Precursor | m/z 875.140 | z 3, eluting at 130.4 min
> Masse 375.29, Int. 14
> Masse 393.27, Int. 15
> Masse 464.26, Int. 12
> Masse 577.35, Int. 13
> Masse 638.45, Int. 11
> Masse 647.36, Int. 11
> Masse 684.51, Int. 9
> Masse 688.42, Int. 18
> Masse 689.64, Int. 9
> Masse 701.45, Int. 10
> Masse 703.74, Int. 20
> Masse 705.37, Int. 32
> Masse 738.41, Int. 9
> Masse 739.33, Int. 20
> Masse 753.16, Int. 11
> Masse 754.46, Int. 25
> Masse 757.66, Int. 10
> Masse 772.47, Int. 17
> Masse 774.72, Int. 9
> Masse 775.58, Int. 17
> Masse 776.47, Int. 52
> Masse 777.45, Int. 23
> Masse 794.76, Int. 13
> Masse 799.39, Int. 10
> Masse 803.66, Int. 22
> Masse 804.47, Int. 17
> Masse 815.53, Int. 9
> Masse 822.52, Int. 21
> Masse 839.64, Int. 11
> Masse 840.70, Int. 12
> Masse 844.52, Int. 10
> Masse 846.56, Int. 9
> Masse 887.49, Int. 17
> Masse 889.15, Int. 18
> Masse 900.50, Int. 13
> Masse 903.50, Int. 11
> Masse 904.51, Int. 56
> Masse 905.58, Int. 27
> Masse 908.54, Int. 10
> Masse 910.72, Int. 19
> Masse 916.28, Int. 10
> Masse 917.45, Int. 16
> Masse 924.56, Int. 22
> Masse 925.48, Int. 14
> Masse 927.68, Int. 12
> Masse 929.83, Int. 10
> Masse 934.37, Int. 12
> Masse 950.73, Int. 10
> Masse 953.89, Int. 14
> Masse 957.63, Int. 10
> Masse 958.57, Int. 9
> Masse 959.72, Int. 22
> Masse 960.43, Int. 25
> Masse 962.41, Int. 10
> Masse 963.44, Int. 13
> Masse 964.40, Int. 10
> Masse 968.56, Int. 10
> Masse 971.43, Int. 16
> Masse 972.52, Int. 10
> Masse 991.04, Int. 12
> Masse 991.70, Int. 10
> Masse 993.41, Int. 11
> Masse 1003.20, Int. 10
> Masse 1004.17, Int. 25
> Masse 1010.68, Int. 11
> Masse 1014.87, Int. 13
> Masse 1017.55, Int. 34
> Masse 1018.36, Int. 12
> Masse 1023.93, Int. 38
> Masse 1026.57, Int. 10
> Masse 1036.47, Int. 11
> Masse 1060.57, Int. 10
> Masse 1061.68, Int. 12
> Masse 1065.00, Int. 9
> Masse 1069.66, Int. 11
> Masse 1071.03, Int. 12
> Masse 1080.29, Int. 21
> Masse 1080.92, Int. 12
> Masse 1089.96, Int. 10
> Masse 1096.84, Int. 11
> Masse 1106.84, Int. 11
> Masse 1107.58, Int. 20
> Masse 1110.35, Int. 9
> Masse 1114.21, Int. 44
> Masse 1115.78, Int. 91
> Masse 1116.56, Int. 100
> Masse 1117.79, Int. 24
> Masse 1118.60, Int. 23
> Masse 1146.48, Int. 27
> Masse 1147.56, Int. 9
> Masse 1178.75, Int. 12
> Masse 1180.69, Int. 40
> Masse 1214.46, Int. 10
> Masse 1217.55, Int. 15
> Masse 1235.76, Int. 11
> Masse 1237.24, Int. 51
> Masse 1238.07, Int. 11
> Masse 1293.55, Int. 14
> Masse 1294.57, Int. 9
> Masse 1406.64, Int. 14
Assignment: K(+4)LEGDSTDLSDQIAELQAQIAELK(+4), near certain, 99%
Mods: a SILAC label on K1 and a SILAC label on K24; Theoretical neutral mass: 2622.3840 Da; Bond coverage: 13 of 23; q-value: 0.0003; Source protein: Myosin-9 (MYH9, P35579); Residues: 1052-1075; Organism: Homo sapiens; Precursor neutral mass: 2622.398 Da; Order not shown by the fragments: K1-L9, S10-Q12
Labelled peaks:
b3 or y3-H2O	375.29
y3	393.27
y4	464.26
y5	577.35
b12++	647.36
b13++	703.74
y6	705.37
b14++	739.33
y7	776.47
y7 iso1	777.45
y16++ or y8-NH3	887.49
y8	904.51
y8 iso1	905.58
b17++	924.56
b9	963.44
b9 iso1	964.40
y9	1017.55
y9 iso1	1018.36
b19++	1023.93
b21++	1116.56
b22++	1180.69
y11	1217.55
b23++	1237.24
b12	1293.55
b12 iso1	1294.57
b13	1406.64

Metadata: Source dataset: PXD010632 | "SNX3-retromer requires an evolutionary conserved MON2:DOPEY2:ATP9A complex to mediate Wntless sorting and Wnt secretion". The material is from Homo sapiens. The sample: strain: RPE-1; material: cell lysate; extract: GFP nanotrap immunoprecipitation; silac channels: GFP (light), GFP-SNX3 (medium), GFP-SNX12 (heavy). Peptides were produced with trypsin as the protease. MS/MS on LTQ Orbitrap Velos, fragmentation by CID. Fragments were measured at unit resolution, so match them within 0.5 m/z.